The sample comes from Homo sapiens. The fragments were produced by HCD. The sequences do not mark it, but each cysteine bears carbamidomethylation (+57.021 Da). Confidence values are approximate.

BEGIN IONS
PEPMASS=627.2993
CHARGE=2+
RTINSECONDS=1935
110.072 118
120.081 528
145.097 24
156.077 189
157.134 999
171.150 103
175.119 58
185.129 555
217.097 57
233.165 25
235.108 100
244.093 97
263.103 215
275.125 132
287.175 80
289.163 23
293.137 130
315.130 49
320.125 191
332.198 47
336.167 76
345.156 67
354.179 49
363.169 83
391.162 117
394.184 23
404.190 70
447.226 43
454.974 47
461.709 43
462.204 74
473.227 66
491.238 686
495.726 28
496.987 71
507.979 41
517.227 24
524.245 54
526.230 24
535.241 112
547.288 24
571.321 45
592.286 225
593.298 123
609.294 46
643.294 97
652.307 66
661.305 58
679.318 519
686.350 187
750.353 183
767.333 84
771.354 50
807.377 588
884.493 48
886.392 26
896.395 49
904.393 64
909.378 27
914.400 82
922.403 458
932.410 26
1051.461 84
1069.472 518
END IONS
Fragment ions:
y1 156.08
y2 293.14
y3 394.18
y4 491.24
y5 592.29
y6 679.32
y7 750.35
y8 807.38
y8^2+ 404.19
y9 922.40
y9^2+ 461.71
y10 1069.47
y10^2+ 535.24
b2 185.13
b3 332.20
b4 447.23
y2-18 275.13
y4-18 473.23
y6-18 661.31
y9-18 904.39
y10-18 1051.46
y10-18^2+ 526.23
a2 157.13
int. FD-28 235.11
int. DGA 244.09
int. FD 263.10
int. FDG 320.13
int. PTH 336.17
int. FDGA 391.16
imm H 110.07
imm F 120.08
Sequences that fit:
* AIFDGASTPTHH (prob. 99%)
Modified residues: none; Molecular formula: C55H80N16O18; Calculated mass: 1252.5836 Da; Error: +0.3 ppm; Matched intensity: 79%; Backbone bonds with an ion: 10 of 11; From protein: Cerebral cavernous malformations 2 protein (CCM2, Q9BSQ5); Protein positions: 232-243; Taxon: Homo sapiens; Order not shown by the fragments: A1-I2